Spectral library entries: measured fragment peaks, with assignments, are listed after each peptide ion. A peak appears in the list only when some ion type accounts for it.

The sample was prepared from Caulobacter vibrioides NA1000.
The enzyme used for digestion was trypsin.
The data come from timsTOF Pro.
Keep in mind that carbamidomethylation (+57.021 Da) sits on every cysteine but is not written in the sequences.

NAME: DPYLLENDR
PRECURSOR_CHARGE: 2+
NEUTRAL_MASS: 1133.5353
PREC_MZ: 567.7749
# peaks
374.204 | 4 <internal PYL> / 376.150 | 44 <b3> / 471.227 | 7 <b4-H2O> / 489.235 | 15 <b4> / 510.260 | 12 <y8²⁺> / 533.230 | 40 <y4> / 558.769 | 10 <precursor-H2O²⁺> / 629.286 | 5 <y5-NH3>
646.315 | 83 <y5> / 759.400 | 100 <y6> / 922.459 | 42 <y7>
Probability: 99%

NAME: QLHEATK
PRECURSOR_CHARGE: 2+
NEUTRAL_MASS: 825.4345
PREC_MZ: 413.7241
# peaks
248.157 | 17 <y2> / 293.150 | 20 <y5²⁺> / 319.197 | 25 <y3> / 362.183 | 100 <b3-NH3> / 379.214 | 13 <b3> / 430.231 | 56 <y4-H2O> / 439.189 | 15 <internal HEAT> / 448.241 | 49 <y4>
490.244 | 23 <b4-H2O> / 491.224 | 78 <b4-NH3> / 561.273 | 51 <b5-H2O> / 562.258 | 88 <b5-NH3> / 585.303 | 48 <y5> / 680.330 | 11 <b6> / 698.377 | 16 <y6>
Probability: 99%

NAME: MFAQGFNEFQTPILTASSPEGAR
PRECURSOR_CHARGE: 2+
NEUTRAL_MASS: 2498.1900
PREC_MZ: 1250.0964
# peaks
478.208 | 6 <b4> / 529.280 | 26 <y5> / 616.311 | 22 <y6> / 665.281 | 7 <b6-NH3> / 682.309 | 14 <b6> / 703.343 | 12 <y7> / 774.373 | 16 <y8> / 875.424 | 100 <y9>
925.384 | 18 <b8> / 988.497 | 5 <y10> / 1011.512 | 7 <y19²⁺> / 1075.540 | 12 <y20²⁺> / 1101.581 | 6 <y11> / 1102.590 | 8 <y11 isotope> / 1111.055 | 24 <y21²⁺> / 1198.643 | 97 <y12>
1200.521 | 6 <b10> / 1241.092 | 30 <precursor-H2O²⁺> / 1299.710 | 30 <y13> / 1301.563 | 23 <b11> / 1427.751 | 7 <y14> / 1511.705 | 4 <b13> / 2221.088 | 37 <y21>
Probability: 99%

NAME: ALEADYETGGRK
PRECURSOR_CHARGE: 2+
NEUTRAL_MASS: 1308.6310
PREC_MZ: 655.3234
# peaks
314.171 | 6 <b3> / 315.173 | 11 <y6-H2O²⁺> / 316.116 | 7 <internal EAD> / 367.194 | 5 <b4-H2O> / 417.259 | 7 <y4> / 463.222 | 6 <y8²⁺> / 479.177 | 5 <internal EADY> / 498.745 | 6 <y9²⁺>
500.226 | 14 <b5> / 500.295 | 3 <y5-H2O> / 518.304 | 48 <y5> / 554.265 | 5 <y10-H2O²⁺> / 646.306 | 13 <precursor-H2O²⁺> / 646.816 | 5 <precursor-NH3²⁺> / 647.344 | 15 <y6> / 810.413 | 65 <y7>
925.438 | 20 <y8> / 926.439 | 22 <y8 isotope> / 996.466 | 36 <y9> / 1125.517 | 100 <y10>
Probability: 99%

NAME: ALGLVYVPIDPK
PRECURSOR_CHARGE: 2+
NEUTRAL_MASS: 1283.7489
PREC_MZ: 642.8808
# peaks
244.166 | 18 <y2> / 270.182 | 6 <internal GLV> / 327.237 | 24 <a4> / 355.232 | 12 <b4> / 376.221 | 8 <internal LVY> / 433.242 | 5 <internal GLVY> / 472.269 | 6 <y4> / 569.326 | 100 <y5>
617.364 | 12 <b6> / 634.373 | 7 <precursor-NH3²⁺> / 668.401 | 61 <y6> / 716.434 | 8 <b7> / 831.463 | 72 <y7> / 930.529 | 66 <y8> / 1043.626 | 7 <y9> / 1100.623 | 22 <y10>
Probability: 99%

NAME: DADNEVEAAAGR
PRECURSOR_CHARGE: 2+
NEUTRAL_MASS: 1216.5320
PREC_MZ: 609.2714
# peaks
232.140 | 3 <y2> / 284.089 | 2 <b3-H2O> / 302.098 | 10 <b3> / 303.178 | 10 <y3> / 343.160 | 3 <internal NEV> / 359.121 | 10 <internal DNE> / 374.214 | 19 <y4> / 416.140 | 4 <b4>
445.251 | 34 <y5> / 458.184 | 5 <internal DNEV> / 527.170 | 2 <b5-H2O> / 528.158 | 14 <b5-NH3> / 545.183 | 28 <b5> / 551.758 | 2 <y11²⁺> / 556.283 | 4 <y6-H2O> / 574.294 | 100 <y6>
600.264 | 10 <precursor-H2O²⁺> / 627.225 | 6 <b6-NH3> / 644.249 | 8 <b6> / 673.361 | 82 <y7> / 756.271 | 10 <b7-NH3> / 773.297 | 3 <b7> / 784.399 | 5 <y8-H2O> / 802.402 | 21 <y8>
827.311 | 2 <b8-NH3> / 916.443 | 14 <y9> / 1013.457 | 6 <y10-H2O> / 1031.484 | 10 <y10> / 1217.540 | 8 <precursor>
Probability: 99%